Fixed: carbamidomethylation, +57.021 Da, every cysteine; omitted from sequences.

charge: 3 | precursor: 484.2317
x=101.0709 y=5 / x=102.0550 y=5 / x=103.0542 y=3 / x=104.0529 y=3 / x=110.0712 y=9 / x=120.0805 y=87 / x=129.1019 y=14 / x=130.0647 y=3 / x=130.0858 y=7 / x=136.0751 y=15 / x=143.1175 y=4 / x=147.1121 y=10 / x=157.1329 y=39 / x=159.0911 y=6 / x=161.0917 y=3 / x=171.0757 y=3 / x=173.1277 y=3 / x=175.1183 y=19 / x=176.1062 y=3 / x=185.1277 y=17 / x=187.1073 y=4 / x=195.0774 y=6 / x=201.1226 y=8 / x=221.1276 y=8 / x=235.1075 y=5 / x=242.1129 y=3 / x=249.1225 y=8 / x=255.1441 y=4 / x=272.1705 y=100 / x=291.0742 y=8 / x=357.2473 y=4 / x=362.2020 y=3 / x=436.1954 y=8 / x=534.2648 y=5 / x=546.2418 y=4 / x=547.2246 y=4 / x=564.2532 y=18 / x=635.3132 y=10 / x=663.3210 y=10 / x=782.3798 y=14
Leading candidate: TSAYAFFVQTCR, 90%
PTMs: only the fixed ones
Chemical formula: C65H95N17O19S
Mass error: +1.5 ppm
Explained intensity: 37%
Backbone bonds with an ion: 4 of 11
From protein: High mobility group protein B2 (hmgb2b, A0A671UKL0)
Protein positions: 13-24
Taxon: Sparus aurata
Observed mass: 1449.673 Da
Annotated peaks: 101.0709 -> Imm-Q, 120.0805 -> Imm-F, 136.0751 -> Imm-Y, 161.0917 -> a2, 171.0757 -> b2-H2O, 175.1183 -> y1, 242.1129 -> b3-H2O, 436.1954 -> y3, 546.2418 -> y4-H2O, 547.2246 -> y4-NH3, 564.2532 -> y4, 663.3210 -> y5

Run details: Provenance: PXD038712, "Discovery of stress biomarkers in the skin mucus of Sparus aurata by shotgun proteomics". Material from Sparus aurata was analysed. Sample details: material: skin mucus; treatment: hypoxia. The peptides result from digestion with trypsin. The data come from Q Exactive.